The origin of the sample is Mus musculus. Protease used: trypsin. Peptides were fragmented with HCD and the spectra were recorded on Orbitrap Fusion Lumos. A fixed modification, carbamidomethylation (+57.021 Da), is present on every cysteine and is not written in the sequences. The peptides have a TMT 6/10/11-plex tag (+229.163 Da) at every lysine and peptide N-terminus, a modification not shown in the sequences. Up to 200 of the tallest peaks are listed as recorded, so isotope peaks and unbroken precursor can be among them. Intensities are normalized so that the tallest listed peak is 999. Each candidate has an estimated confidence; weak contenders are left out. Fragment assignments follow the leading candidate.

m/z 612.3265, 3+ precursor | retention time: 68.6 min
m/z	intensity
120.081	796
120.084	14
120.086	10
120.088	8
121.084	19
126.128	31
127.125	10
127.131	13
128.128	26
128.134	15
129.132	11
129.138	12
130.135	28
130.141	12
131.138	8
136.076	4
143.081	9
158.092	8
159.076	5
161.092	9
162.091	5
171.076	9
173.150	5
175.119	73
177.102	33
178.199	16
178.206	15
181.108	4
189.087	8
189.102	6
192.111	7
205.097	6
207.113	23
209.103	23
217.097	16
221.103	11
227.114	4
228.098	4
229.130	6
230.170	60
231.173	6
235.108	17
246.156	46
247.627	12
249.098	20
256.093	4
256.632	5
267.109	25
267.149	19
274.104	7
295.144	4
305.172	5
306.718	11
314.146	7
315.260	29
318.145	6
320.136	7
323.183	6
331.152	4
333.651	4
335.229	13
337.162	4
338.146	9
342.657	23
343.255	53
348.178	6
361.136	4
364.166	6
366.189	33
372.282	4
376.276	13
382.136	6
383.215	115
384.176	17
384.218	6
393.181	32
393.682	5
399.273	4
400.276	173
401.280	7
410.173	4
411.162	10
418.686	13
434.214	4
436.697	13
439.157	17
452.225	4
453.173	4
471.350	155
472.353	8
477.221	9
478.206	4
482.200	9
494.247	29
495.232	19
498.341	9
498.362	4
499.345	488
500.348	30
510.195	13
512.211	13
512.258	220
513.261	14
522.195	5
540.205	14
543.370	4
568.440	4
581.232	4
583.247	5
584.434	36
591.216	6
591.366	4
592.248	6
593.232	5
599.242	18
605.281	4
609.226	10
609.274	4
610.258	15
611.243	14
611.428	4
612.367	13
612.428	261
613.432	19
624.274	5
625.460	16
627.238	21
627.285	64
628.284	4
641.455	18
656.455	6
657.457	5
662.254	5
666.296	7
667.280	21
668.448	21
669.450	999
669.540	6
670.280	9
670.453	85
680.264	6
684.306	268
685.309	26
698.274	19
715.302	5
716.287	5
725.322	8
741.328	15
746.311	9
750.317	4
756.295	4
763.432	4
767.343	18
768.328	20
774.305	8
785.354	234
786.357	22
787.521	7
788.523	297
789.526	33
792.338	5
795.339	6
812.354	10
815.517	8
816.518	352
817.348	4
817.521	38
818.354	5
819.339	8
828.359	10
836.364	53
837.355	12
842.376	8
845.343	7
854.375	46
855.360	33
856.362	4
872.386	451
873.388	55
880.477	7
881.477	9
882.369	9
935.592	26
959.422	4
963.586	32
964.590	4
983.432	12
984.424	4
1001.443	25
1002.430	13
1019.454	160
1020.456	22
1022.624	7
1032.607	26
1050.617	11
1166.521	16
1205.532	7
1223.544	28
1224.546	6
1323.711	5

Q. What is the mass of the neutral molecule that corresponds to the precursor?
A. 1833.958 Da, which is the difference m/z − 1.00728 multiplied by 3.

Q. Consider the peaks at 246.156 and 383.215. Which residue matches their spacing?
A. The peaks are 137.059 apart, matching histidine (H) with residue mass 137.059.

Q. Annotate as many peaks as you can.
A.
y1	175.119
y2	246.156
y3	383.215
y3++	192.111
y4	512.258
y4++	256.632
y5	627.285
y5++	314.146
y6	684.306
y6++	342.657
y7	785.354
y7++	393.181
y8	872.386
y8++	436.697
y9	1019.454
y10	1166.521
y11	1223.544
b1	343.255
b2	400.276
b3	499.345
b5	669.450
b6	816.518
b7	963.586
b8	1050.617
b11	1323.711
y1-NH3	158.092
y2-NH3	229.130
y3-NH3	366.189
y4-H2O	494.247
y4-NH3	495.232
y4-H2O++	247.627
y5-H2O	609.274
y5-NH3	610.258
y6-H2O	666.296
y6-NH3	667.280
y6-H2O++	333.651
y7-H2O	767.343
y7-NH3	768.328
y7-H2O++	384.176
y8-H2O	854.375
y8-NH3	855.360
y9-H2O	1001.443
y9-NH3	1002.430
y11-H2O	1205.532
b8-H2O	1032.607
a1	315.260
a2	372.282
a3	471.350
a5	641.455
a6	788.523
a7	935.592
a8	1022.624
TG internal	159.076
ST-CO internal	161.092
ST-H2O internal	171.076
GF-CO internal	177.102
HA-CO internal	181.108
ST internal	189.087
GF internal	205.097
FS-CO internal	207.113
HA internal	209.103
FS-H2O internal	217.097
FS internal	235.108
EH-H2O internal	249.098
TGD-H2O internal	256.093
EH internal	267.109
FF-CO internal	267.149
TGD internal	274.104
FF internal	295.144
EHA-H2O internal	320.136
EHA internal	338.146
STGD internal	361.136
DEH internal	382.136
GDEH internal	439.157
DEHA internal	453.173
imm(F)	120.081
intact tag	230.170
tag reporter	126.128
tag reporter	127.125
tag reporter	127.131
tag reporter	128.128
tag reporter	128.134
tag reporter	129.132
tag reporter	129.138
tag reporter	130.135
tag reporter	130.141
tag reporter	131.138
intact tag isotope	231.173
y3 isotope	384.218
y7++ isotope	393.682
b2 isotope	401.280
a3 isotope	472.353
b3 isotope	500.348
y4 isotope	513.261
y5 isotope	628.284
b5 isotope	670.453
y6 isotope	685.309
y7 isotope	786.357
a6 isotope	789.526
b6 isotope	817.521
y8-NH3 isotope	856.362
y8 isotope	873.388
b7 isotope	964.590
y9 isotope	1020.456
y11 isotope	1224.546

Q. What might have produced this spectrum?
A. LGVLGFFSTGDEHAR (99%)